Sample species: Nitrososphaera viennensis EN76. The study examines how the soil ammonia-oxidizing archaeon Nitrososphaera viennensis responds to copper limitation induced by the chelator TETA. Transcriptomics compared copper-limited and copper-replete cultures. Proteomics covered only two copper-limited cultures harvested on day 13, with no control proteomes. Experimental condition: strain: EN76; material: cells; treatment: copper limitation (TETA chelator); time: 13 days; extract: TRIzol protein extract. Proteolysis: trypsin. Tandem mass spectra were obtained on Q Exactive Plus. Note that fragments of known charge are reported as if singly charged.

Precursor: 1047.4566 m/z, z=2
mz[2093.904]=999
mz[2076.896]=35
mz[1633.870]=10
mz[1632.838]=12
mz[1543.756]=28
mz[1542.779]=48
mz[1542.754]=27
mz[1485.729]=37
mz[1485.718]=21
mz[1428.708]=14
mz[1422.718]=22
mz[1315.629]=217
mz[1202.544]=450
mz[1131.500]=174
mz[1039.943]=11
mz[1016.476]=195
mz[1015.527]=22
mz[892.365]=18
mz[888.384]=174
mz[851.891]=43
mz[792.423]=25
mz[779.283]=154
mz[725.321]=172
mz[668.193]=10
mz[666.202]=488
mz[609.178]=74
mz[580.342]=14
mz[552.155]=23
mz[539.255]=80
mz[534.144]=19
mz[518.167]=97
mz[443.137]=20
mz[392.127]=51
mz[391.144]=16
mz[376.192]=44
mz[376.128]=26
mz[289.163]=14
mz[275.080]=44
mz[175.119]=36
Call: C[Pyro-carbamidomethyl]FTC[Carbamidomethyl]GGLIADKYGEYSNR
Reliability: likely
Precursor neutral mass: 2092.899 Da
Peak assignments:
mz[2093.904]=999 <precursor+>
mz[2076.896]=35 <?>
mz[1633.870]=10 <?>
mz[1632.838]=12 <?>
mz[1543.756]=28 <y(14)+ isotope>
mz[1542.779]=48 <?>
mz[1542.754]=27 <y(14)+>
mz[1485.729]=37 <y(13)+>
mz[1485.718]=21 <?>
mz[1428.708]=14 <y(12)+>
mz[1422.718]=22 <?>
mz[1315.629]=217 <y(11)+>
mz[1202.544]=450 <y(10)+>
mz[1131.500]=174 <y(9)+>
mz[1039.943]=11 <?>
mz[1016.476]=195 <y(8)+>
mz[1015.527]=22 <?>
mz[892.365]=18 <b(8)+>
mz[888.384]=174 <y(7)+>
mz[851.891]=43 <y(15)++>
mz[792.423]=25 <?>
mz[779.283]=154 <b(7)+>
mz[725.321]=172 <y(6)+>
mz[668.193]=10 <?>
mz[666.202]=488 <b(6)+>
mz[609.178]=74 <b(5)+>
mz[580.342]=14 <?>
mz[552.155]=23 <b(4)+>
mz[539.255]=80 <y(4)+>
mz[534.144]=19 <b(4)-H2O+>
mz[518.167]=97 <?>
mz[443.137]=20 <?>
mz[392.127]=51 <b(3)+>
mz[391.144]=16 <?>
mz[376.192]=44 <y(3)+>
mz[376.128]=26 <TC[Carbamidomethyl]GG internal>
mz[289.163]=14 <y(2)+>
mz[275.080]=44 <C[Carbamidomethyl]GG internal>
mz[175.119]=36 <y(1)+>